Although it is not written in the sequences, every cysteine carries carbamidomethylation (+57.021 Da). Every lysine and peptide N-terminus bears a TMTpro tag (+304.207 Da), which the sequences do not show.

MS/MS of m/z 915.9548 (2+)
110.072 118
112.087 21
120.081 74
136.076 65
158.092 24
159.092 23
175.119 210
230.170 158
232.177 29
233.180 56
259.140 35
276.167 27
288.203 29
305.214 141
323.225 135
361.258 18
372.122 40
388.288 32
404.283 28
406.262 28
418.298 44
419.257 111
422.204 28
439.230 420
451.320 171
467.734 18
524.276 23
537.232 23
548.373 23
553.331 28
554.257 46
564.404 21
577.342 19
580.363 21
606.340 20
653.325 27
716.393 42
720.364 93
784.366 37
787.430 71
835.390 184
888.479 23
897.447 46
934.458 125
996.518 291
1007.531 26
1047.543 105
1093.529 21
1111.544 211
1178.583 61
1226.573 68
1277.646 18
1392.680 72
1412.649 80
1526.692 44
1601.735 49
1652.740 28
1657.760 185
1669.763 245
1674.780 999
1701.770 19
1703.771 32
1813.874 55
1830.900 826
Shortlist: {"NWDDVLMVDYTR": "confident"}
Mods: only the fixed ones; Molecular formula: C75[13C]7H124N18[15N]2O25S; Calculated monoisotopic mass: 1829.8943 Da; Mass error: +0.4 ppm; Backbone bonds with an ion: 11 of 11; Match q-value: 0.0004; From protein: Protein flightless-1 homolog (FLII, A0A9F2KWC3); Position in protein: 805-816; Protein's organism: Python bivittatus; Precursor neutral mass: 1829.895 Da; Order not shown by the fragments: none
Peak labels: 112.09 immonium R-NH3; 136.08 immonium Y; 158.09 y1-NH3; 159.09 immonium W; 175.12 y1; 259.14 y2-NH3; 276.17 y2; 305.21 tag ion; 419.26 b1; 422.20 y3-NH3; 439.23 y3; 537.23 y4-NH3; 554.26 y4; 577.34 a2; 653.33 y5; 720.36 b3; 784.37 y6; 835.39 b4; 897.45 y7; 934.46 b5; 996.52 y8; 1047.54 b6; 1093.53 y9-H2O; 1111.54 y9; 1178.58 b7; 1226.57 y10; 1277.65 b8; 1392.68 b9; 1412.65 y11; 1830.90 p

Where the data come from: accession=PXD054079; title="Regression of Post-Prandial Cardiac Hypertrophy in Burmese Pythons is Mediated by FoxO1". The sample originates from Python bivittatus. Sample conditions: material: heart ventricle tissue; mixed: pooled feeding timepoints (TMT multiplex). The protease here was trypsin. Acquired on Q Exactive HF-X. Fragment m/z values are singly charged equivalents where a charge could be assigned, and as recorded otherwise.